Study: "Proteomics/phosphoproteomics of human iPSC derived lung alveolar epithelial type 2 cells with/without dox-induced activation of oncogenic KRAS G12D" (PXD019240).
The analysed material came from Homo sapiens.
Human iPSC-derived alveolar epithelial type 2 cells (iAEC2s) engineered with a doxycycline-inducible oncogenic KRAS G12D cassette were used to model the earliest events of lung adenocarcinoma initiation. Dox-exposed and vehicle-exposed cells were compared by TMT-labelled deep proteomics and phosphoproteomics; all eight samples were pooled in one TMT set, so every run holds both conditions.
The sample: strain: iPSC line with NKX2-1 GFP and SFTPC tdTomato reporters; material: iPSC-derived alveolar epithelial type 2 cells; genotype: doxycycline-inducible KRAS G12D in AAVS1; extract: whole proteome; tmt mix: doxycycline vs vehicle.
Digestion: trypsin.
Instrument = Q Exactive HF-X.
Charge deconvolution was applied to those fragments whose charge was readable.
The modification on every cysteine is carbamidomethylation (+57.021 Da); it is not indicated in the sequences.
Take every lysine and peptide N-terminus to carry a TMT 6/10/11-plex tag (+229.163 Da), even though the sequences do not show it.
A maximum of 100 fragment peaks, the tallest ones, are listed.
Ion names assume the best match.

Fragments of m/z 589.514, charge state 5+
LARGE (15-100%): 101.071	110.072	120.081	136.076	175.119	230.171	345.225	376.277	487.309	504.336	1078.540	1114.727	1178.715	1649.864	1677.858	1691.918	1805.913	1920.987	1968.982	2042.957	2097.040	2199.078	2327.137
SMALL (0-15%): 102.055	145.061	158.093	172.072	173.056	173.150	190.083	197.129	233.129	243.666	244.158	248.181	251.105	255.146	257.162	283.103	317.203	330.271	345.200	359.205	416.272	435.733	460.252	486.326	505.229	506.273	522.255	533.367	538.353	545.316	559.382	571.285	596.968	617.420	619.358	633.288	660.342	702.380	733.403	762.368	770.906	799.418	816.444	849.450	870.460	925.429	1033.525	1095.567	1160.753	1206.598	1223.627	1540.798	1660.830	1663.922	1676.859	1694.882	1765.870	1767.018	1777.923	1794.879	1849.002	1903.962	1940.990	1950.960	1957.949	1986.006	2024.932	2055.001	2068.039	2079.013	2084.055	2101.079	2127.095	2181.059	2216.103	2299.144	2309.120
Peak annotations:
  376.277 y1 +K
  504.336 y2 +Q
  617.420 y3 +L
  317.203 b1 +S
  416.272 b2 +V
  545.316 b3 +E
  660.342 b4 +D
  816.444 b5 +R
  1078.540 b7 +FD
  1206.598 b8 +Q
  1691.918 b10 +QK
  1920.987 b12 +ND
  2084.055 b13 +Y
  2199.078 b14 +D
  2327.137 b15 +Q
  486.326 y2-H2O
  487.309 y2-NH3
  244.158 y2-NH3^2
  1849.002 y11-NH3
  799.418 b5-NH3
  1903.962 b12-NH3
  1033.525 b13-H2O^2
  2181.059 b14-H2O
  2309.120 b15-H2O
  1663.922 a10
  2299.144 a15
  101.071 Q immonium
  102.055 E immonium
  120.081 F immonium
  136.076 Y immonium
  230.171 tag ion
Candidate sequences:
* SVEDRFDQQKNDYDQLQK | firm, 99%
Theoretical neutral mass: 2942.5342 Da | Bonds covered: 14 of 17 | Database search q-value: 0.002 | From protein: Desmoplakin (DSP, P15924) | Position in protein: 1127-1144 | Organism: Homo sapiens | Order not fixed by the main ion series: F6-D7, Q9-K10, N11-D12